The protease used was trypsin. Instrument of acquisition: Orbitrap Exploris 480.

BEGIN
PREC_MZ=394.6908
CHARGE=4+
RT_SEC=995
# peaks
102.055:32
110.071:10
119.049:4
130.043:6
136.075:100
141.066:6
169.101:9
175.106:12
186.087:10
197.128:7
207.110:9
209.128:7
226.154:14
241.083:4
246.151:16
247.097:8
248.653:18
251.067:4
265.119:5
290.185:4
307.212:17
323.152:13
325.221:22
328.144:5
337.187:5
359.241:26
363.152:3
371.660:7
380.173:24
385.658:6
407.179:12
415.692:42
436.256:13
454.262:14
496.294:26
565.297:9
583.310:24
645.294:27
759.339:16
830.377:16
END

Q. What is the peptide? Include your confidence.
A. KPVEEYANC[Methylthio]HLAR
Confidence: near certain
Other contenders: n/a

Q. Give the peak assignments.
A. 136.075 = Imm-Y, 415.692 = y7++, 102.055 = Imm-E, 645.294 = y5, 496.294 = y4, 359.241 = y3, 583.310 = b5, 380.173 = y6++, 325.221 = b3, 248.653 = y4++, 307.212 = b3-H2O, 830.377 = y7, 759.339 = y6, 454.262 = b4, 226.154 = b2, 436.256 = b4-H2O, 323.152 = y5++, 407.179 = y7-NH3++, 110.071 = Imm-H, 186.087 = internal-AN, 565.297 = b5-H2O, 197.128 = internal-PV, 371.660 = y6-NH3++, 209.128 = b2-NH3